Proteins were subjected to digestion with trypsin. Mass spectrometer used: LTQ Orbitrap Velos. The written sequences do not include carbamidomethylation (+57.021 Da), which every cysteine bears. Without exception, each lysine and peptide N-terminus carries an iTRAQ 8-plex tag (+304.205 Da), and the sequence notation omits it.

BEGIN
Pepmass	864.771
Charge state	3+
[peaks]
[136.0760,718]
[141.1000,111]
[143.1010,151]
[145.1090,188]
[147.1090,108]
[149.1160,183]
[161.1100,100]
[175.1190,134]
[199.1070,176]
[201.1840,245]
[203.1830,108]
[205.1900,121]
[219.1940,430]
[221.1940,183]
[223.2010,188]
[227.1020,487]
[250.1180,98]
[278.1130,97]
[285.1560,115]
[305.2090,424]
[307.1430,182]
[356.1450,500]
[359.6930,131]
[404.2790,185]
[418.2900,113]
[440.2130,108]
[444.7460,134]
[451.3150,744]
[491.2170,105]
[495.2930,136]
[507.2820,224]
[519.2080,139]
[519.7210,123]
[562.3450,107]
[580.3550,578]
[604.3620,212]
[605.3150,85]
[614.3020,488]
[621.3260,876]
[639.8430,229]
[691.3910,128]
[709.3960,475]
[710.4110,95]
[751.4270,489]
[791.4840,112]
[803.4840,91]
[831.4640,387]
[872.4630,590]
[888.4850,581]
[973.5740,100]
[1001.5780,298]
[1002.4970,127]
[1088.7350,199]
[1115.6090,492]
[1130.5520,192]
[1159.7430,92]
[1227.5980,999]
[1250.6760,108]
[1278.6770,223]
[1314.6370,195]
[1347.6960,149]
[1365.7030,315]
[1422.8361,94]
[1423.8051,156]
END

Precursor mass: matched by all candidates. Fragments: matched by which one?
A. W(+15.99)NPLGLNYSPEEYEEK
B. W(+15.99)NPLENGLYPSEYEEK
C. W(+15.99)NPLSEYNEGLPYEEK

Option A.

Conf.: 90%
Marked peaks: 451.32 = y1 +K | 580.36 = y2 +E | 709.40 = y3 +E | 872.46 = y4 +Y | 1130.55 = y6 +EE | 1227.60 = y7 +P | 614.30 = y7++ | 1314.64 = y8 +S | 507.28 = b1 +W(+15.99) | 621.33 = b2 +N | 831.46 = b4 +PL | 888.49 = b5 +G | 1001.58 = b6 +L | 1115.61 = b7 +N | 1278.68 = b8 +Y | 1365.70 = b9 +S | 562.35 = y2-H2O | 691.39 = y3-H2O | 1347.70 = b9-H2O | 973.57 = a6 | 1250.68 = a8 | 199.11 = int. PE-CO | 227.10 = int. PE | 250.12 = int. NY-CO | 278.11 = int. NY | 285.16 = int. GLN | 356.15 = int. PEE | 495.29 = int. PLGLN | 519.21 = int. PEEY | 136.08 = immonium Y | 305.21 = tag ion